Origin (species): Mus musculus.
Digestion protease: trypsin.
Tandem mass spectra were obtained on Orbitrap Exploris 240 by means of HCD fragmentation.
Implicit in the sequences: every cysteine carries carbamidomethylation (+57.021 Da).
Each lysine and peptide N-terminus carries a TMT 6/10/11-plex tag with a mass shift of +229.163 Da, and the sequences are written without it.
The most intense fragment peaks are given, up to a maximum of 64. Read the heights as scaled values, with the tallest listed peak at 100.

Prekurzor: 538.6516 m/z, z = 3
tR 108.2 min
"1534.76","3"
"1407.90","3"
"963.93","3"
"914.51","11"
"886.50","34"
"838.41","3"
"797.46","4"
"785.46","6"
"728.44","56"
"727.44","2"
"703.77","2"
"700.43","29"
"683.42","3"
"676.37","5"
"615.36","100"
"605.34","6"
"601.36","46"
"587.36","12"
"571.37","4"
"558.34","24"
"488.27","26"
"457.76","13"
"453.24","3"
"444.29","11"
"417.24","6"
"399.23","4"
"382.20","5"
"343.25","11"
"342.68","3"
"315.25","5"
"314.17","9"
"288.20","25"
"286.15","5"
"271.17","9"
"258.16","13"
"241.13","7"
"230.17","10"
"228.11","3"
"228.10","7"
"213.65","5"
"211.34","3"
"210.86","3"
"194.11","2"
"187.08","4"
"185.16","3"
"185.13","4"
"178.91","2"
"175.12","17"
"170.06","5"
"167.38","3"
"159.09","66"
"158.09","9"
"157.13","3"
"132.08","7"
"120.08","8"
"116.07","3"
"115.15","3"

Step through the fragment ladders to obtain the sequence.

Since the precursor at m/z 538.6516 has charge 3+, its neutral mass is 1612.933 Da.

With water plus a proton (19.018) as the starting point, the y ladder from the C-terminus reads:
y1 175.12: +156.10 = R
y2 288.20: +113.08 = L/I
y3 417.24: +129.04 = E
y4 488.27: +71.03 = A
y5 601.36: +113.09 = L/I
y6 700.43: +99.07 = V
y7 886.50: +186.07 = W
The last y ion falls 727.44 short of MH+, which corresponds to an unassigned stretch

b-ion series, N-terminus onward, starting at 1.007 (a proton):
b1 343.25: +342.24 = L/I with the terminal +229.16
b2 444.29: +101.04 = T
b3 558.34: +114.05 = N
b4 615.36: +57.02 = G
b5 728.44: +113.08 = L/I
b6 914.51: +186.07 = W

The matching peptide is LTNGIWVLAELR; 1612.950 Da is its calculated mass. The steps do not tell L from I, so the letters chosen there are not shown by the ladders.

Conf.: 99%
Interpreted peaks:
175.12: y(1)+
288.20: y(2)+
417.24: y(3)+
488.27: y(4)+
601.36: y(5)+
700.43: y(6)+
886.50: y(7)+
343.25: b(1)+
444.29: b(2)+
558.34: b(3)+
615.36: b(4)+
728.44: b(5)+
914.51: b(6)+
158.09: y(1)-NH3+
271.17: y(2)-NH3+
399.23: y(3)-H2O+
315.25: a(1)+
587.36: a(4)+
157.13: internal LA-CO
185.13: internal LA
258.16: internal WV-CO
286.15: internal WV
314.17: internal LAE
159.09: Imm-W
230.17: cleaved tag